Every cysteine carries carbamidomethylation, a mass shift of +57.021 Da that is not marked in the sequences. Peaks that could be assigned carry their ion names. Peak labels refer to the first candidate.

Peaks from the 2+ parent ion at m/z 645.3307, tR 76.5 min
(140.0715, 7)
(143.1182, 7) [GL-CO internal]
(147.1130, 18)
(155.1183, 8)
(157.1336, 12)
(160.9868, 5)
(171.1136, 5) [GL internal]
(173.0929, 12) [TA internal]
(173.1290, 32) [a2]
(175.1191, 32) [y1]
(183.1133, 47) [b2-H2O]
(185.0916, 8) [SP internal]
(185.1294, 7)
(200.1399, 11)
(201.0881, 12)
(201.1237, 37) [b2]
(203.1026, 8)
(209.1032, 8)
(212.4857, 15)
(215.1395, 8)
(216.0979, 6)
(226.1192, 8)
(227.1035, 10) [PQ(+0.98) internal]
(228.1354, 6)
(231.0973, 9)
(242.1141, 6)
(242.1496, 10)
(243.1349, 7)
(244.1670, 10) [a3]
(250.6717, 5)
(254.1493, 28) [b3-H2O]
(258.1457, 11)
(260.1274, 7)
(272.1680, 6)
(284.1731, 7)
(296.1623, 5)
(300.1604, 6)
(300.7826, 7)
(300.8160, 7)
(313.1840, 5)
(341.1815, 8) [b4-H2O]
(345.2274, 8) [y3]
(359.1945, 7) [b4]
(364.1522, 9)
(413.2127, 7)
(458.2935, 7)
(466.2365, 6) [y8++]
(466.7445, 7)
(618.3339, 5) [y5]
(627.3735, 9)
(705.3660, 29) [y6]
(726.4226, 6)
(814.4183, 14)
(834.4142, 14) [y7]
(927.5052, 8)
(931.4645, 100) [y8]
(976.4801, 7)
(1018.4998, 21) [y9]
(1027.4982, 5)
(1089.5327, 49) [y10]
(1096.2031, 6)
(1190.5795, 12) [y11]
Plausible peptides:
1. VTASPQ(+0.98)SLCGLR (secure, 99%)
PTMs: deamidation on Q6
Formula: C53H92N16O19S
Explained intensity: 60%
Bonds covered: 9 of 11
Neutral mass: 1288.647 Da

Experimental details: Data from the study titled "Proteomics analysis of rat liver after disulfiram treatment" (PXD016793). Biological source: Rattus norvegicus. Liver homogenized in sodium deoxycholate buffer, reduced/alkylated (TCEP, chloroacetamide), trypsin digested, SDB-RPS StageTip cleanup; nanoLC C18 120 min gradient, Q Exactive HF-X DDA top20 HCD positive mode; MaxQuant LFQ. Sample conditions: strain: Sprague-Dawley; material: liver; treatment: none (standard diet alone); dose: 0 mg/kg body weight; medium: standard diet; time: 12 weeks. Protein cleavage by trypsin. Peptide fragmentation: HCD.